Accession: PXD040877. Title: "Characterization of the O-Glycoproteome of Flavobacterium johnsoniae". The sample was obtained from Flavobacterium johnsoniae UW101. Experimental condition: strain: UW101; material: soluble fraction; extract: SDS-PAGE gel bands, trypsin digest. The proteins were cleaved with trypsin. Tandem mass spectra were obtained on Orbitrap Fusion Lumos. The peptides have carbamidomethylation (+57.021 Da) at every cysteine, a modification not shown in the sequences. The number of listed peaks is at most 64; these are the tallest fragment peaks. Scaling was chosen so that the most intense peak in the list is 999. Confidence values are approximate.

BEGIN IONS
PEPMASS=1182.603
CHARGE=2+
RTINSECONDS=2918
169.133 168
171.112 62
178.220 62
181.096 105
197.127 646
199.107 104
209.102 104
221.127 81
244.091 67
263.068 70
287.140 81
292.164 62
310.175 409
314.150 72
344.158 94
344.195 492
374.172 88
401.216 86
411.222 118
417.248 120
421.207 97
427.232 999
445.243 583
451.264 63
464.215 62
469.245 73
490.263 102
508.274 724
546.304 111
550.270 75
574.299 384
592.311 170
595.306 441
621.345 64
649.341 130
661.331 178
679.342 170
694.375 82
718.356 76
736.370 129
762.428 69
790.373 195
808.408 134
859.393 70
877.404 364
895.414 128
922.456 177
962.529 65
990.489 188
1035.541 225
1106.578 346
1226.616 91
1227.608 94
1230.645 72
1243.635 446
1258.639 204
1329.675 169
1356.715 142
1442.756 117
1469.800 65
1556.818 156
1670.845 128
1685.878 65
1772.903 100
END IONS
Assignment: [Delta:H(2)C(2)]-LGFTFSESLLHALNNVSPTYK (0.90)
PTMs: an acetaldehyde adduct on the N-terminus; Intensity explained: 83%; Backbone bonds with an ion: 17 of 20; Protein match: Prokaryotic RING finger family 4 (Fjoh_4747, A5FAM6); Position in protein: 44-64; Taxon: Flavobacterium johnsoniae; Observed mass: 2363.191 Da; Residues whose order the peaks leave open: L1-G2, E7-S8, Y20-K21
Annotated peaks: a2 = 169.133 | PT-CO internal = 171.112 | PT-H2O internal = 181.096 | b2 = 197.127 | PT internal = 199.107 | HA internal = 209.102 | y2-H2O = 292.164 | y2 = 310.175 | b3 = 344.195 | y3 = 411.222 | a4 = 417.248 | b4-H2O = 427.232 | b4 = 445.243 | SLLH internal = 451.264 | y4-H2O = 490.263 | y4 = 508.274 | b5-H2O = 574.299 | b5 = 592.311 | y5 = 595.306 | b6-H2O = 661.331 | b6 = 679.342 | y6 = 694.375 | b7-H2O = 790.373 | y7 = 808.408 | b8-H2O = 877.404 | b8 = 895.414 | y8 = 922.456 | b9-H2O = 990.489 | y9 = 1035.541 | y10 = 1106.578 | y11-NH3 = 1226.616 | a11 = 1230.645 | y11 = 1243.635 | b11 = 1258.639 | b12 = 1329.675 | y12 = 1356.715 | b13 = 1442.756 | y13 = 1469.800 | b15 = 1670.845 | y15 = 1685.878 | y16 = 1772.903